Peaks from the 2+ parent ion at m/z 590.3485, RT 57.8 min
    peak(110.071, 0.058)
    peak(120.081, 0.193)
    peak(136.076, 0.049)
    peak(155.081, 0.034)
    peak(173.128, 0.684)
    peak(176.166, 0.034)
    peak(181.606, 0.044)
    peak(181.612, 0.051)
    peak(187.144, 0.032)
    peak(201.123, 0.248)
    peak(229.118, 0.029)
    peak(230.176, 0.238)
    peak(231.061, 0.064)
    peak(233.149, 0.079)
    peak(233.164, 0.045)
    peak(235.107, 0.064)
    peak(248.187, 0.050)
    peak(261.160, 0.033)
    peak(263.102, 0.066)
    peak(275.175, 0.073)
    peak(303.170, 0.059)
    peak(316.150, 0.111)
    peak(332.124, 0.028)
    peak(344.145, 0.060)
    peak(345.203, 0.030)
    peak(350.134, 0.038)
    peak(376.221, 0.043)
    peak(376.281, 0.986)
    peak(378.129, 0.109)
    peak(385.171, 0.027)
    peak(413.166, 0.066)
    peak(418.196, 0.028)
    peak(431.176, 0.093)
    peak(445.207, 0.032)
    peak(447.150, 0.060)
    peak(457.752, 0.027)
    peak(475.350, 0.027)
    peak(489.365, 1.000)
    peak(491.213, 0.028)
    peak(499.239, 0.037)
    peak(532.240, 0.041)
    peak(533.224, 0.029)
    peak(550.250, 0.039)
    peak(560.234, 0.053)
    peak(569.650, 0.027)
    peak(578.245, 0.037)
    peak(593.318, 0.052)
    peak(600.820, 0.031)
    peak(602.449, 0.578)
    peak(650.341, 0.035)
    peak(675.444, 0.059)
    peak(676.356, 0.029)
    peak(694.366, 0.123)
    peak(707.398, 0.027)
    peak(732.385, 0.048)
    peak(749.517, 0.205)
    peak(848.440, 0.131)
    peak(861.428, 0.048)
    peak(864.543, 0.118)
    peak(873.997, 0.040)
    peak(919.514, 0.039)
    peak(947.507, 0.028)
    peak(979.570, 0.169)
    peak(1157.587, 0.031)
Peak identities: 120.081 imm. F; 173.128 a2; 201.123 b2; 229.118 int(LD); 231.061 int(DD); 233.164 int(FL-CO); 235.107 int(DF-CO); 261.160 int(FL); 263.102 int(DF); 316.150 b3; 344.145 int(LDD); 376.281 y1; 378.129 int(DDF); 413.166 b4-H2O; 431.176 b4; 489.365 y2; 491.213 int(LDDF); 550.250 a5; 560.234 b5-H2O; 578.245 b5; 602.449 y3; 749.517 y4; 864.543 y5; 979.570 y6
ID: SLDDFLIK(+229.16) (firm)
Modified residues: a TMT 6/10/11-plex tag on K8
Elemental formula: C52[13C]4H91N10[15N]O16
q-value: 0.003
Protein match: DNA-binding protein H-NS (hns, P0ACG0)
Protein positions: 129-136
Organism: Escherichia coli
Observed mass: 1178.682 Da

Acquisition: Sample origin: Escherichia coli. Experimental condition: strain: DH5-alpha; material: cell lysate digest; medium: LB broth. For digestion, trypsin was used. MS/MS on Orbitrap Fusion, fragmentation by HCD.